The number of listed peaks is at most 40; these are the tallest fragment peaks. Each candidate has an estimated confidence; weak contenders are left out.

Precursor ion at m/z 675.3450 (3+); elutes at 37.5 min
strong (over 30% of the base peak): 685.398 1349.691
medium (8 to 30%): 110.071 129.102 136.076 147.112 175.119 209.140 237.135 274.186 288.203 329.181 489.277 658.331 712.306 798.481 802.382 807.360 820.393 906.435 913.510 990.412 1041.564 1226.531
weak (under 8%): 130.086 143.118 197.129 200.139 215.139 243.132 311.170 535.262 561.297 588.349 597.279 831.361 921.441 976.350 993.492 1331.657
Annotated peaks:
y1 +R 175.12
y2 +I 288.20
y4 +SN 489.28
y5 +V 588.35
y6 +P 685.40
y7 +I 798.48
y8 +D 913.51
y9 +Q 1041.56
b2 +HV 237.14
b6 535.26
b9 +PST 820.39
b12 +YQD 1226.53
b9-H2O 802.38
a2 209.14
int VP 197.13
imm. H 110.07
imm. Y 136.08
Top candidate: HVPSGGPSTYQDIPVSNIR, 99%
Precursor mass error: +0.4 ppm | Matched intensity: 52% | Bonds covered: 11 of 18 | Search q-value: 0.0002 | Protein: Dihydrolipoamide acetyltransferase component of pyruvate dehydrogenase complex (551631, A0A7M7R8J0) | Residues: 383-401
Probably mixed in: ITNIVMDTADVR (2+), giving b2 215.14, y2 274.19, b3 329.18, y5 561.30, y7 807.36, y8 906.44

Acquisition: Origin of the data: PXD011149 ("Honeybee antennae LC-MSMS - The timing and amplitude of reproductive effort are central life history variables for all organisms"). The sample was prepared from Apis mellifera. For digestion, trypsin was used. Instrument: Q Exactive.